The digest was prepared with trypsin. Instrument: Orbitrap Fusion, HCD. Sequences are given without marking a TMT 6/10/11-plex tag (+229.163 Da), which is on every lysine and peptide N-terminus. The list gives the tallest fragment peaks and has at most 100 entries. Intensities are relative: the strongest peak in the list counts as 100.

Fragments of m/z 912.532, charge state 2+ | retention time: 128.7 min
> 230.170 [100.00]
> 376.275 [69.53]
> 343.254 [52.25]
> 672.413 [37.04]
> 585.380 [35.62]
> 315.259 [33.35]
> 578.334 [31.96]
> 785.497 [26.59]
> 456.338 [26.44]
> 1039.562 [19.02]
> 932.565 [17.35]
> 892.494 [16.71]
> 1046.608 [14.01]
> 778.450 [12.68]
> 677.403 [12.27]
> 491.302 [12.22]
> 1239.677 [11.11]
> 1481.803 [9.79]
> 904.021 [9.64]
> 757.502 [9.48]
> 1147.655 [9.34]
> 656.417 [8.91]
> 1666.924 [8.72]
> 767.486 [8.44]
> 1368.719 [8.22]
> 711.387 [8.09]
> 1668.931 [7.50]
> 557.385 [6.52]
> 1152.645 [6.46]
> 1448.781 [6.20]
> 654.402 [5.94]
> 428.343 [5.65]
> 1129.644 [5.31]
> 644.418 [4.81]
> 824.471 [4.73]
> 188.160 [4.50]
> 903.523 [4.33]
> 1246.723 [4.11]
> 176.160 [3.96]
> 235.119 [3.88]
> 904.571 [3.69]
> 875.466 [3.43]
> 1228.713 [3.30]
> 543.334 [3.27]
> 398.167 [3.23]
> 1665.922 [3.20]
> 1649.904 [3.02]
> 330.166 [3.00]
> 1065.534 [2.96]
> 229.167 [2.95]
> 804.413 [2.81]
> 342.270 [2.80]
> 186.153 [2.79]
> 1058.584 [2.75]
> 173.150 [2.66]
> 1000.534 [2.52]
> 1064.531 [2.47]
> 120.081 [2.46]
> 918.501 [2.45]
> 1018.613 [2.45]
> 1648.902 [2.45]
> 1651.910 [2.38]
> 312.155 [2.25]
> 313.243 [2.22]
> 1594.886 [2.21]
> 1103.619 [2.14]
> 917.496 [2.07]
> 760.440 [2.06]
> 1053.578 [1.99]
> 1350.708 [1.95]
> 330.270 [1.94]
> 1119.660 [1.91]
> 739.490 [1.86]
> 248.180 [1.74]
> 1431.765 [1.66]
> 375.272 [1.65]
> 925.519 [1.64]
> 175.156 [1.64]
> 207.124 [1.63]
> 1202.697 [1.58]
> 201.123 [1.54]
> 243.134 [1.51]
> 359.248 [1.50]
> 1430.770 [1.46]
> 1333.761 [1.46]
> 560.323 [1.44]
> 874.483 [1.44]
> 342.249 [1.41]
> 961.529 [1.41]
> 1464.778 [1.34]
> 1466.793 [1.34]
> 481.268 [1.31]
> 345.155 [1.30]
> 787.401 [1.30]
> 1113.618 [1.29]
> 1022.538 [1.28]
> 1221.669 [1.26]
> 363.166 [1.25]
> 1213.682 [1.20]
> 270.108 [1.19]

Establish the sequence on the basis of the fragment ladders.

Given a precursor m/z of 912.532 and a charge of 2+, the neutral mass equals 1823.049 Da.

For the y series, read from the C-terminus and start from water plus a proton (19.018):
y1 376.275: +357.257 = K(+229.16)
y2 491.302: +115.027 = D
y3 578.334: +87.032 = S
y4 677.403: +99.069 = V
y5 778.450: +101.047 = T
y6 892.494: +114.044 = N
y7 1039.562: +147.068 = F
y8 1152.645: +113.083 = L/I
y9 1239.677: +87.032 = S
y10 1368.719: +129.042 = E
y11 1481.803: +113.084 = L/I
Mass difference, last y ion to MH+: 342.25 = L/I with the terminal +229.16

b ions, from the N-terminus, starting at a proton (1.007):
b1 343.254: +342.247 = L/I with the terminal +229.16
b2 456.338: +113.084 = L/I
b3 585.380: +129.042 = E
b4 672.413: +87.033 = S
b5 785.497: +113.084 = L/I
b6 932.565: +147.068 = F
b7 1046.608: +114.043 = N
b8 1147.655: +101.047 = T
b9 1246.723: +99.068 = V
b10 1333.761: +87.038 = S
b11 1448.781: +115.020 = D
From the last b ion to the whole peptide (MH+ - H2O): 357.27 = K(+229.16)

Match: IIESLFNTVSDK, calculated mass 1823.045 Da. The mass differences alone cannot distinguish L from I.

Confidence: 99%
Identified fragments: 120.081 = immonium F; 201.123 = int SL; 230.170 = tag ion; 243.134 = int IE; 312.155 = int IES-H2O; 315.259 = a1; 330.166 = int IES; 343.254 = b1; 345.155 = int FNT-H2O; 359.248 = y1-NH3; 363.166 = int FNT; 376.275 = y1; 428.343 = a2; 456.338 = b2; 491.302 = y2; 557.385 = a3; 560.323 = y3-H2O; 578.334 = y3; 585.380 = b3; 644.418 = a4; 654.402 = b4-H2O; 672.413 = b4; 677.403 = y4; 757.502 = a5; 760.440 = y5-H2O; 767.486 = b5-H2O; 778.450 = y5; 785.497 = b5; 874.483 = y6-H2O; 875.466 = y6-NH3; 892.494 = y6; 903.523 = precursor-H2O^2; 904.021 = precursor-NH3^2; 904.571 = a6; 932.565 = b6; 1018.613 = a7; 1022.538 = y7-NH3; 1039.562 = y7; 1046.608 = b7; 1119.660 = a8; 1129.644 = b8-H2O; 1147.655 = b8; 1152.645 = y8; 1221.669 = y9-H2O; 1228.713 = b9-H2O; 1239.677 = y9; 1246.723 = b9; 1333.761 = b10; 1350.708 = y10-H2O; 1368.719 = y10; 1430.770 = b11-H2O; 1431.765 = b11-NH3; 1448.781 = b11; 1464.778 = y11-NH3; 1481.803 = y11
Probably co-isolated: IMNESLM(+15.99)LVTALNPHIGYDK/3 at m/z 911.83, with 711.387 = y4; 804.413 = b5; 824.471 = y5; 917.496 = b6; 961.529 = y6; 1058.584 = y7; 1064.531 = b7